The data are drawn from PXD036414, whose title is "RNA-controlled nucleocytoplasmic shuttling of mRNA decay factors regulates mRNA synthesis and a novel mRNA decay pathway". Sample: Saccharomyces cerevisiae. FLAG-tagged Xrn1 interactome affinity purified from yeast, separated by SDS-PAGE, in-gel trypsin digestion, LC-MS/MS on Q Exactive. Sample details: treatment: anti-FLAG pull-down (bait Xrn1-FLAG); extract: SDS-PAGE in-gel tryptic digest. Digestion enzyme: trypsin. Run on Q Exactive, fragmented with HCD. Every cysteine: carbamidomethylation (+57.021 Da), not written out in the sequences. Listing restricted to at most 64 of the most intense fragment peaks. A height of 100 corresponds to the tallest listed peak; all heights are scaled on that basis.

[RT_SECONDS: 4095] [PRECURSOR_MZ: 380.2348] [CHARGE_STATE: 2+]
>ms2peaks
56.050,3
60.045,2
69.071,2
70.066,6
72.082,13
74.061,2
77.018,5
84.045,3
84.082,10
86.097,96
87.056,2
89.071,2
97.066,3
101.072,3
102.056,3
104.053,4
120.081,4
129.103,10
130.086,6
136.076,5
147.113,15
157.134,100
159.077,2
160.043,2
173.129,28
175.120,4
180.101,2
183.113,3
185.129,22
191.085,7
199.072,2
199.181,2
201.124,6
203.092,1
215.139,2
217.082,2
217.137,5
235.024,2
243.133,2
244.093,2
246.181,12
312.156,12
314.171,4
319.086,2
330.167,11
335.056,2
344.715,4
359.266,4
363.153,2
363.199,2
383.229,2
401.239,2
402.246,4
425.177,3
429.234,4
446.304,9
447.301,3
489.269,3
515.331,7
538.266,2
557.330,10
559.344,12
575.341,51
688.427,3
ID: AIESLVK (99%)
Modified residues: none
Monoisotopic mass: 758.4538 Da
Precursor error: +1.6 ppm
Matched intensity: 78%
Protein: Protein disulfide-isomerase (PDI1, P17967)
Protein positions: 348-354
Precursor neutral mass: 758.455 Da
Marked peaks: 60.045: imm(S), 72.082: imm(V), 84.045: imm(E-H2O), 84.082: imm(K-NH3), 86.097: imm(L/I), 102.056: imm(E), 129.103: y1-H2O+, 130.086: y1-NH3+, 147.113: y1+, 157.134: a2+, 173.129: int(SL-CO), 183.113: int(SL-H2O), 185.129: b2+, 199.072: int(ES-H2O), 201.124: int(SL), 215.139: y4-NH3++, 217.082: int(ES), 243.133: int(IE), 246.181: y2+, 312.156: int(IES-H2O), 314.171: b3+, 330.167: int(IES), 344.715: y6++, 359.266: y3+, 429.234: int(ESLV), 557.330: y5-H2O+, 575.341: y5+, 688.427: y6+